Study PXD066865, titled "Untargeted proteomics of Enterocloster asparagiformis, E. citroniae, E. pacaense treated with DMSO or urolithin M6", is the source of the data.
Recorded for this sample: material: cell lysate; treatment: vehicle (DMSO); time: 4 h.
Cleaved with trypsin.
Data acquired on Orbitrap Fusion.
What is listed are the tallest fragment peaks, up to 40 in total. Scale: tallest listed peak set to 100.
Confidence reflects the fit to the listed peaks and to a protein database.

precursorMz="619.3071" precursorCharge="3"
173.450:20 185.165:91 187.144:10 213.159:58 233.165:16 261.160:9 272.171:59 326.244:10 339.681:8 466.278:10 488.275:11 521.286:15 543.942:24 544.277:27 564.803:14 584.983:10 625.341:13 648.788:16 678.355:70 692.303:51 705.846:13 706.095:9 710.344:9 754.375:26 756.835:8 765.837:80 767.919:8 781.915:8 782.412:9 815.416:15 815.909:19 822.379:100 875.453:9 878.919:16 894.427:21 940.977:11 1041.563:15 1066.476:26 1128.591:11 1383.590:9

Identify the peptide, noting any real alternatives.
- VLLFSTEGDTDPDRYK, 99%

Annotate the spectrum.
466.278 y3 +RYK, 678.355 y5 +PD, 339.681 y5²⁺, 894.427 y7 +TD, 1066.476 y9 +GD, 648.788 y11²⁺ +TE, 1383.590 y12 +S, 692.303 y12²⁺, 765.837 y13²⁺ +F, 822.379 y14²⁺ +L, 878.919 y15²⁺ +L, 213.159 b2 +VL, 326.244 b3 +L, 756.835 y13-H2O²⁺, 185.165 a2, 233.165 internal LF-CO, 261.160 internal LF